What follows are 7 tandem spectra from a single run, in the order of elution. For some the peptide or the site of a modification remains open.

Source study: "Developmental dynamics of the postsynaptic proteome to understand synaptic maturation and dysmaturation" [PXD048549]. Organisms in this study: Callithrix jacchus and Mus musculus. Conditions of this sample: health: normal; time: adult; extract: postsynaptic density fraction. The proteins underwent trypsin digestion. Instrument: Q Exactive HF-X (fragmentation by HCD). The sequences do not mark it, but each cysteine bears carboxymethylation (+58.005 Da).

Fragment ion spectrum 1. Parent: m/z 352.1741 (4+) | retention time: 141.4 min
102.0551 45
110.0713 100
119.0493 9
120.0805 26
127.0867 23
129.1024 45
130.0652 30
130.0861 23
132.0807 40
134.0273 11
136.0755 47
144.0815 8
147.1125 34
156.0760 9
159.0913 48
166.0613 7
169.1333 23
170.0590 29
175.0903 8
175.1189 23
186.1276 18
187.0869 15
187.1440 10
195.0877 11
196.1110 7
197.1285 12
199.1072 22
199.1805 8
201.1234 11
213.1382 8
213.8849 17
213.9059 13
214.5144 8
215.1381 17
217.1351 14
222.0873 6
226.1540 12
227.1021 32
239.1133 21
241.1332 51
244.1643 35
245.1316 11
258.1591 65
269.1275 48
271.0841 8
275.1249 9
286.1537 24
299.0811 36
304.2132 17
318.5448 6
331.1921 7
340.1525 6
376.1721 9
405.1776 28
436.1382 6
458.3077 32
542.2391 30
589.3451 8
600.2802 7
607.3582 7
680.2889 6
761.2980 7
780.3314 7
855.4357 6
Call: WVPEITHHCPK with an M+1 precursor, 99%
Bond coverage: 7 of 10
Fragment annotation:
102.0551 45 immonium E
110.0713 100 immonium H
119.0493 9 unassigned
120.0805 26 unassigned
127.0867 23 unassigned
129.1024 45 y1-18
130.0652 30 unassigned
130.0861 23 y1-17
132.0807 40 unassigned
134.0273 11 unassigned
136.0755 47 unassigned
144.0815 8 unassigned
147.1125 34 y1
156.0760 9 unassigned
159.0913 48 immonium W
166.0613 7 unassigned
169.1333 23 unassigned
170.0590 29 unassigned
175.0903 8 unassigned
175.1189 23 unassigned
186.1276 18 unassigned
187.0869 15 unassigned
187.1440 10 unassigned
195.0877 11 unassigned
196.1110 7 unassigned
197.1285 12 unassigned
199.1072 22 unassigned
199.1805 8 unassigned
201.1234 11 unassigned
213.1382 8 unassigned
213.8849 17 unassigned
213.9059 13 unassigned
214.5144 8 unassigned
215.1381 17 unassigned
217.1351 14 unassigned
222.0873 6 unassigned
226.1540 12 y2-18
227.1021 32 y5^3+
239.1133 21 unassigned
241.1332 51 unassigned
244.1643 35 y2
245.1316 11 unassigned
258.1591 65 a2
269.1275 48 unassigned
271.0841 8 unassigned
275.1249 9 unassigned
286.1537 24 b2
299.0811 36 unassigned
304.2132 17 unassigned
318.5448 6 unassigned
331.1921 7 unassigned
340.1525 6 y5^2+
376.1721 9 int THH
405.1776 28 y3
436.1382 6 int HHC
458.3077 32 unassigned
542.2391 30 y4
589.3451 8 unassigned
600.2802 7 unassigned
607.3582 7 unassigned
680.2889 6 unassigned
761.2980 7 unassigned
780.3314 7 y6
855.4357 6 unassigned

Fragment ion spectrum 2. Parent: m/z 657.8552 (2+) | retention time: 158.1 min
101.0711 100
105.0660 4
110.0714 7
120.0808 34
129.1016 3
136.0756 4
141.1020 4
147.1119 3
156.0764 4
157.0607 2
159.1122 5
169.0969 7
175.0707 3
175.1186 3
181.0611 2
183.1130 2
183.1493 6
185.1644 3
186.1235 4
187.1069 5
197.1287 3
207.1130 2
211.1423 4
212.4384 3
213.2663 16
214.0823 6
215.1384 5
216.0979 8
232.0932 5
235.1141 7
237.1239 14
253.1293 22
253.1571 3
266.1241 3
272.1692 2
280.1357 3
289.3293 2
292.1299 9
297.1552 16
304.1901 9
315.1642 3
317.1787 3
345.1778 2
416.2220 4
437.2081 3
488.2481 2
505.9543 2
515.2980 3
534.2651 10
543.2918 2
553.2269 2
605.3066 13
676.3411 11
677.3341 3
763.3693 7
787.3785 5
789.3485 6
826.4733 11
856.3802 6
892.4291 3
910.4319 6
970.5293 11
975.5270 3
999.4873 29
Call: SSGLGSPTIVGSPR, 90%
Bond coverage: 8 of 13
Protein match: Myeloid-associated differentiation marker (MYADM, F6ZUF5)
Residues: 17-30
Organism: Callithrix jacchus
Fragment annotation:
101.0711 100 unassigned
105.0660 4 unassigned
110.0714 7 unassigned
120.0808 34 unassigned
129.1016 3 unassigned
136.0756 4 unassigned
141.1020 4 unassigned
147.1119 3 unassigned
156.0764 4 unassigned
157.0607 2 b2-18
159.1122 5 unassigned
169.0969 7 unassigned
175.0707 3 b2
175.1186 3 y1
181.0611 2 unassigned
183.1130 2 unassigned
183.1493 6 unassigned
185.1644 3 unassigned
186.1235 4 unassigned
187.1069 5 unassigned
197.1287 3 unassigned
207.1130 2 unassigned
211.1423 4 unassigned
212.4384 3 unassigned
213.2663 16 unassigned
214.0823 6 b3-18
215.1384 5 unassigned
216.0979 8 unassigned
232.0932 5 b3
235.1141 7 unassigned
237.1239 14 unassigned
253.1293 22 unassigned
253.1571 3 unassigned
266.1241 3 unassigned
272.1692 2 y2
280.1357 3 unassigned
289.3293 2 unassigned
292.1299 9 unassigned
297.1552 16 unassigned
304.1901 9 unassigned
315.1642 3 unassigned
317.1787 3 a4
345.1778 2 b4
416.2220 4 y4
437.2081 3 unassigned
488.2481 2 unassigned
505.9543 2 unassigned
515.2980 3 y5
534.2651 10 unassigned
543.2918 2 unassigned
553.2269 2 unassigned
605.3066 13 unassigned
676.3411 11 unassigned
677.3341 3 unassigned
763.3693 7 unassigned
787.3785 5 unassigned
789.3485 6 unassigned
826.4733 11 y8
856.3802 6 unassigned
892.4291 3 unassigned
910.4319 6 unassigned
970.5293 11 y10
975.5270 3 unassigned
999.4873 29 unassigned

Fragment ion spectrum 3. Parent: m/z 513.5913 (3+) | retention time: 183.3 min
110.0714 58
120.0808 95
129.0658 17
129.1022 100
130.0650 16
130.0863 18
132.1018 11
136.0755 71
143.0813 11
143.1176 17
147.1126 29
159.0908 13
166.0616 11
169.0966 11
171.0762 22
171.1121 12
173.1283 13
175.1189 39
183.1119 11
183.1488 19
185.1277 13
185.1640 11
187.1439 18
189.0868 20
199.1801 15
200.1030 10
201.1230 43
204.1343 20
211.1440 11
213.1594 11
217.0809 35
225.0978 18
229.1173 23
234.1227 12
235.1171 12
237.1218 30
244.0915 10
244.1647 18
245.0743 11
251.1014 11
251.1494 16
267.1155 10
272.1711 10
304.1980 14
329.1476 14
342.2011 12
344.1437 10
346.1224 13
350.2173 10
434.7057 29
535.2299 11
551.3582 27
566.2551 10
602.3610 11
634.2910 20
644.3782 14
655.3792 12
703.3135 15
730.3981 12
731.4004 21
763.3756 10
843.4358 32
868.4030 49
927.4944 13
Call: TDEVIIPHSGWER, 65%
Fragment annotation:
110.0714 58 immonium H
120.0808 95 unassigned
129.0658 17 unassigned
129.1022 100 unassigned
130.0650 16 unassigned
130.0863 18 unassigned
132.1018 11 unassigned
136.0755 71 unassigned
143.0813 11 unassigned
143.1176 17 unassigned
147.1126 29 unassigned
159.0908 13 immonium W
166.0616 11 unassigned
169.0966 11 unassigned
171.0762 22 unassigned
171.1121 12 unassigned
173.1283 13 unassigned
175.1189 39 y1
183.1119 11 unassigned
183.1488 19 unassigned
185.1277 13 unassigned
185.1640 11 unassigned
187.1439 18 unassigned
189.0868 20 a2
199.1801 15 unassigned
200.1030 10 unassigned
201.1230 43 unassigned
204.1343 20 unassigned
211.1440 11 unassigned
213.1594 11 unassigned
217.0809 35 b2
225.0978 18 unassigned
229.1173 23 unassigned
234.1227 12 unassigned
235.1171 12 unassigned
237.1218 30 unassigned
244.0915 10 unassigned
244.1647 18 unassigned
245.0743 11 unassigned
251.1014 11 unassigned
251.1494 16 unassigned
267.1155 10 unassigned
272.1711 10 unassigned
304.1980 14 unassigned
329.1476 14 unassigned
342.2011 12 int EVI
344.1437 10 int DEV
346.1224 13 b3
350.2173 10 unassigned
434.7057 29 y7^2+
535.2299 11 unassigned
551.3582 27 unassigned
566.2551 10 unassigned
602.3610 11 unassigned
634.2910 20 y5
644.3782 14 unassigned
655.3792 12 unassigned
703.3135 15 unassigned
730.3981 12 unassigned
731.4004 21 unassigned
763.3756 10 unassigned
843.4358 32 unassigned
868.4030 49 y7
927.4944 13 unassigned

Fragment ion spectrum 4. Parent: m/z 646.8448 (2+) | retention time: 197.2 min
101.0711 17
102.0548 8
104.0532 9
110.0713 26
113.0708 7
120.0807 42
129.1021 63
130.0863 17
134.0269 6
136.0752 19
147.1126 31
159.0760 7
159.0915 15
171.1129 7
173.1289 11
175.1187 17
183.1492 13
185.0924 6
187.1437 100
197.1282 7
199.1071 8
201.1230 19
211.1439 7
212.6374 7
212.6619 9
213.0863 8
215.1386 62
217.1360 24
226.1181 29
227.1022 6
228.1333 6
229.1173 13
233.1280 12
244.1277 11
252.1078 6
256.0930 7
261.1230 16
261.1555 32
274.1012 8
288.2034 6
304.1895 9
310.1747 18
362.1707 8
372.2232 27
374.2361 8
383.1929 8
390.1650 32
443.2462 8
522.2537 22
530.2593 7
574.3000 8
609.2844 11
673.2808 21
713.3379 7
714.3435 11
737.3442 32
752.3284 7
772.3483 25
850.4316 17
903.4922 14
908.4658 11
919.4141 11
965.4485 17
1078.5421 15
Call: TLLDLGASPDYK, 90%
Bond coverage: 8 of 11
Fragment annotation:
101.0711 17 unassigned
102.0548 8 unassigned
104.0532 9 unassigned
110.0713 26 unassigned
113.0708 7 unassigned
120.0807 42 unassigned
129.1021 63 y1-18
130.0863 17 y1-17
134.0269 6 unassigned
136.0752 19 immonium Y
147.1126 31 y1
159.0760 7 unassigned
159.0915 15 unassigned
171.1129 7 unassigned
173.1289 11 unassigned
175.1187 17 unassigned
183.1492 13 unassigned
185.0924 6 unassigned
187.1437 100 a2
197.1282 7 b2-18
199.1071 8 unassigned
201.1230 19 unassigned
211.1439 7 unassigned
212.6374 7 unassigned
212.6619 9 unassigned
213.0863 8 unassigned
215.1386 62 b2
217.1360 24 unassigned
226.1181 29 unassigned
227.1022 6 unassigned
228.1333 6 unassigned
229.1173 13 unassigned
233.1280 12 unassigned
244.1277 11 unassigned
252.1078 6 unassigned
256.0930 7 unassigned
261.1230 16 unassigned
261.1555 32 unassigned
274.1012 8 unassigned
288.2034 6 unassigned
304.1895 9 unassigned
310.1747 18 y2
362.1707 8 unassigned
372.2232 27 unassigned
374.2361 8 unassigned
383.1929 8 unassigned
390.1650 32 unassigned
443.2462 8 b4
522.2537 22 y4
530.2593 7 unassigned
574.3000 8 unassigned
609.2844 11 y5
673.2808 21 unassigned
713.3379 7 unassigned
714.3435 11 unassigned
737.3442 32 y7
752.3284 7 unassigned
772.3483 25 unassigned
850.4316 17 y8
903.4922 14 unassigned
908.4658 11 unassigned
919.4141 11 unassigned
965.4485 17 y9
1078.5421 15 y10

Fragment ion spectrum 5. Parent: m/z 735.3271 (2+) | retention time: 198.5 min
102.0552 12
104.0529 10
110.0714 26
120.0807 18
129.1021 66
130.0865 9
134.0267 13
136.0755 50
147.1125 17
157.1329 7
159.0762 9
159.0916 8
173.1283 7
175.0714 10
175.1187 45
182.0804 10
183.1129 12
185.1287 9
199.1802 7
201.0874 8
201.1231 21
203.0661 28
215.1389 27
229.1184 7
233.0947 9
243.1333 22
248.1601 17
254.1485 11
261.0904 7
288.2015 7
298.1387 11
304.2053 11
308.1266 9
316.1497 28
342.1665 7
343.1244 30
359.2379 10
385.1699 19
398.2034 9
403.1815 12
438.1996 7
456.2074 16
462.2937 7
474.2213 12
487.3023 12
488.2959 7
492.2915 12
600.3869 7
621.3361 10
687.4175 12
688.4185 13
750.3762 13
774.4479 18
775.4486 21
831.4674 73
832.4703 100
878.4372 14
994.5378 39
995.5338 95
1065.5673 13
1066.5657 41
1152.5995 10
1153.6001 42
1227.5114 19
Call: LECGMQEEGLFR, 90%
Bond coverage: 6 of 11
Fragment annotation:
102.0552 12 immonium E
104.0529 10 immonium M
110.0714 26 unassigned
120.0807 18 immonium F
129.1021 66 unassigned
130.0865 9 unassigned
134.0267 13 unassigned
136.0755 50 unassigned
147.1125 17 unassigned
157.1329 7 unassigned
159.0762 9 unassigned
159.0916 8 unassigned
173.1283 7 unassigned
175.0714 10 unassigned
175.1187 45 y1
182.0804 10 unassigned
183.1129 12 unassigned
185.1287 9 unassigned
199.1802 7 unassigned
201.0874 8 unassigned
201.1231 21 unassigned
203.0661 28 unassigned
215.1389 27 a2
229.1184 7 unassigned
233.0947 9 unassigned
243.1333 22 b2
248.1601 17 unassigned
254.1485 11 unassigned
261.0904 7 unassigned
288.2015 7 unassigned
298.1387 11 unassigned
304.2053 11 unassigned
308.1266 9 unassigned
316.1497 28 unassigned
342.1665 7 unassigned
343.1244 30 unassigned
359.2379 10 unassigned
385.1699 19 unassigned
398.2034 9 unassigned
403.1815 12 unassigned
438.1996 7 unassigned
456.2074 16 unassigned
462.2937 7 unassigned
474.2213 12 unassigned
487.3023 12 unassigned
488.2959 7 unassigned
492.2915 12 y4
600.3869 7 unassigned
621.3361 10 y5
687.4175 12 unassigned
688.4185 13 unassigned
750.3762 13 y6
774.4479 18 unassigned
775.4486 21 unassigned
831.4674 73 unassigned
832.4703 100 unassigned
878.4372 14 y7
994.5378 39 unassigned
995.5338 95 unassigned
1065.5673 13 unassigned
1066.5657 41 unassigned
1152.5995 10 unassigned
1153.6001 42 unassigned
1227.5114 19 y10

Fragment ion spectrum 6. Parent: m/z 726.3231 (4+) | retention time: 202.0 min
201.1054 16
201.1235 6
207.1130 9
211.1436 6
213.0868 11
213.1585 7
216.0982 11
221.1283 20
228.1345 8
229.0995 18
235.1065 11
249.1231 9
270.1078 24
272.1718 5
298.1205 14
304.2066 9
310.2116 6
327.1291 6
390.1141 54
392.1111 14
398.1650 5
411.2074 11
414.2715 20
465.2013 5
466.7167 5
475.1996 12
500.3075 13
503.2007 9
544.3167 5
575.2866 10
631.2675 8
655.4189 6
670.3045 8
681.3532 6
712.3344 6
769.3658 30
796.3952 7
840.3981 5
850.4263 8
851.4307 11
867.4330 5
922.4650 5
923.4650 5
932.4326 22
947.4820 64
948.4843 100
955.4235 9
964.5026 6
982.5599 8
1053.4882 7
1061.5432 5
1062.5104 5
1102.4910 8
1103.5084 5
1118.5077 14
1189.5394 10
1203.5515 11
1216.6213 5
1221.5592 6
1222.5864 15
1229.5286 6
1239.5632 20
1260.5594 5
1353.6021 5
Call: GPN(deam)GASAGVAAQHSQCFAAWYGHCPGLK, 85%
Bond coverage: 11 of 27
Fragment annotation:
201.1054 16 unassigned
201.1235 6 unassigned
207.1130 9 unassigned
211.1436 6 unassigned
213.0868 11 unassigned
213.1585 7 unassigned
216.0982 11 int GAS
221.1283 20 unassigned
228.1345 8 int AGV
229.0995 18 unassigned
235.1065 11 unassigned
249.1231 9 unassigned
270.1078 24 b3
272.1718 5 unassigned
298.1205 14 unassigned
304.2066 9 unassigned
310.2116 6 unassigned
327.1291 6 b4
390.1141 54 unassigned
392.1111 14 unassigned
398.1650 5 b5
411.2074 11 unassigned
414.2715 20 y4
465.2013 5 unassigned
466.7167 5 y8^2+
475.1996 12 unassigned
500.3075 13 unassigned
503.2007 9 unassigned
544.3167 5 unassigned
575.2866 10 y5
631.2675 8 unassigned
655.4189 6 unassigned
670.3045 8 unassigned
681.3532 6 unassigned
712.3344 6 b9
769.3658 30 y7
796.3952 7 unassigned
840.3981 5 unassigned
850.4263 8 unassigned
851.4307 11 unassigned
867.4330 5 unassigned
922.4650 5 unassigned
923.4650 5 unassigned
932.4326 22 y8
947.4820 64 unassigned
948.4843 100 unassigned
955.4235 9 unassigned
964.5026 6 unassigned
982.5599 8 unassigned
1053.4882 7 unassigned
1061.5432 5 unassigned
1062.5104 5 unassigned
1102.4910 8 b13-17
1103.5084 5 unassigned
1118.5077 14 y9
1189.5394 10 y10
1203.5515 11 unassigned
1216.6213 5 unassigned
1221.5592 6 unassigned
1222.5864 15 unassigned
1229.5286 6 unassigned
1239.5632 20 unassigned
1260.5594 5 y11
1353.6021 5 unassigned

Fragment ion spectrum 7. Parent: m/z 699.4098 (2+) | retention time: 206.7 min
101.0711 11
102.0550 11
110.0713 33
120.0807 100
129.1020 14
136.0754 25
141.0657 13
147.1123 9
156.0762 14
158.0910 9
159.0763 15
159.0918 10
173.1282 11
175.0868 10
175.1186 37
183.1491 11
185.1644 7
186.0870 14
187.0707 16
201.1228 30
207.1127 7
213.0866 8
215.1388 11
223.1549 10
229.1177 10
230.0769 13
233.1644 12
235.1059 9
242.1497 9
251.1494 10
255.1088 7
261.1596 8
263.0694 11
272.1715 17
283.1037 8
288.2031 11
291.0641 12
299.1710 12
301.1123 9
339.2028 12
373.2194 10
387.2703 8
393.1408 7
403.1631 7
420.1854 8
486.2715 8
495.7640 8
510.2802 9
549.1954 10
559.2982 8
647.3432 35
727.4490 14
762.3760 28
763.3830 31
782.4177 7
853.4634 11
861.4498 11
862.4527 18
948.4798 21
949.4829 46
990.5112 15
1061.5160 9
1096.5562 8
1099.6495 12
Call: NAISTALPLTQLR, 65%
Fragment annotation:
101.0711 11 immonium Q
102.0550 11 unassigned
110.0713 33 unassigned
120.0807 100 unassigned
129.1020 14 unassigned
136.0754 25 unassigned
141.0657 13 unassigned
147.1123 9 unassigned
156.0762 14 unassigned
158.0910 9 a2
159.0763 15 unassigned
159.0918 10 unassigned
173.1282 11 unassigned
175.0868 10 unassigned
175.1186 37 y1
183.1491 11 unassigned
185.1644 7 unassigned
186.0870 14 b2
187.0707 16 unassigned
201.1228 30 unassigned
207.1127 7 unassigned
213.0866 8 unassigned
215.1388 11 unassigned
223.1549 10 unassigned
229.1177 10 unassigned
230.0769 13 unassigned
233.1644 12 unassigned
235.1059 9 unassigned
242.1497 9 unassigned
251.1494 10 unassigned
255.1088 7 unassigned
261.1596 8 unassigned
263.0694 11 unassigned
272.1715 17 unassigned
283.1037 8 unassigned
288.2031 11 y2
291.0641 12 unassigned
299.1710 12 b3
301.1123 9 unassigned
339.2028 12 unassigned
373.2194 10 unassigned
387.2703 8 unassigned
393.1408 7 unassigned
403.1631 7 unassigned
420.1854 8 unassigned
486.2715 8 unassigned
495.7640 8 unassigned
510.2802 9 unassigned
549.1954 10 unassigned
559.2982 8 unassigned
647.3432 35 unassigned
727.4490 14 y6
762.3760 28 unassigned
763.3830 31 unassigned
782.4177 7 unassigned
853.4634 11 unassigned
861.4498 11 unassigned
862.4527 18 unassigned
948.4798 21 unassigned
949.4829 46 unassigned
990.5112 15 unassigned
1061.5160 9 unassigned
1096.5562 8 unassigned
1099.6495 12 y10